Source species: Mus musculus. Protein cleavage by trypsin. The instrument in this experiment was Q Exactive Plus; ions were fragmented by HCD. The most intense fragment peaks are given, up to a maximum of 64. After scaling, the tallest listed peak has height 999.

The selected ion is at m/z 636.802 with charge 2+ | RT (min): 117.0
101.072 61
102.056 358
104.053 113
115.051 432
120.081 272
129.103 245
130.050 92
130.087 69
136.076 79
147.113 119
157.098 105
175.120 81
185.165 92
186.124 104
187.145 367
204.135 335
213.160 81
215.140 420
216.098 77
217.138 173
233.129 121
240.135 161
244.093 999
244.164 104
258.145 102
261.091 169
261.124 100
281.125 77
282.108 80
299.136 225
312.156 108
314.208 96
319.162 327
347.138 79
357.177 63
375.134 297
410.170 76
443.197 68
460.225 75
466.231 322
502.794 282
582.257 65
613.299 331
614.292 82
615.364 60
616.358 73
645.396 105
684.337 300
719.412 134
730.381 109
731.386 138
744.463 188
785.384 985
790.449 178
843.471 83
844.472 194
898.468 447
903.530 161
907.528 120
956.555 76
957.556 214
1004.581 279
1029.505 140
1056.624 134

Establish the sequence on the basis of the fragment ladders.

The precursor is at m/z 636.802, its charge is 2+, and its neutral mass is 1271.589 Da.

y series | from C-terminus | start H2O + H+ (19.018):
y1 147.113: +128.095 = K
y2 204.135: +57.022 = G
y3 319.162: +115.027 = D
y4 466.231: +147.069 = F
y5 613.299: +147.068 = F
y6 684.337: +71.038 = A
y7 785.384: +101.047 = T
y8 898.468: +113.084 = L/I
y9 1029.505: +131.037 = M
Last y -> MH+ (whole peptide): 243.09 = a gap (could be D + Q, or E + N, or G + W, in either order)

b ions: N-terminus first, starting mass one proton (1.007):
b? 115.051: +114.044 = possibly N, or G + G
b? 244.093: +129.042 = E
b? 375.134: +131.041 = M

Sequence with mass gaps: <114.044>EMLTAFFDGK. Leu and Ile weigh the same, so both are written L.

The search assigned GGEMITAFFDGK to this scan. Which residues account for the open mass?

GG weighs 114.043, for the gap of 114.044.
Calculated mass 1271.586 Da; observed 1271.589 Da.

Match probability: 99%
Ions assigned:
immonium E	102.056
immonium M	104.053
b2	115.051
immonium F	120.081
y1-H2O	129.103
y1-NH3	130.087
y1	147.113
y2-H2O	186.124
IT-CO internal	187.145
y2	204.135
IT internal	215.140
a3	216.098
b3	244.093
EM internal	261.091
y3	319.162
a4	347.138
b4	375.134
FFD internal	410.170
y4	466.231
y5	613.299
y6	684.337
y7	785.384
y8	898.468
y9	1029.505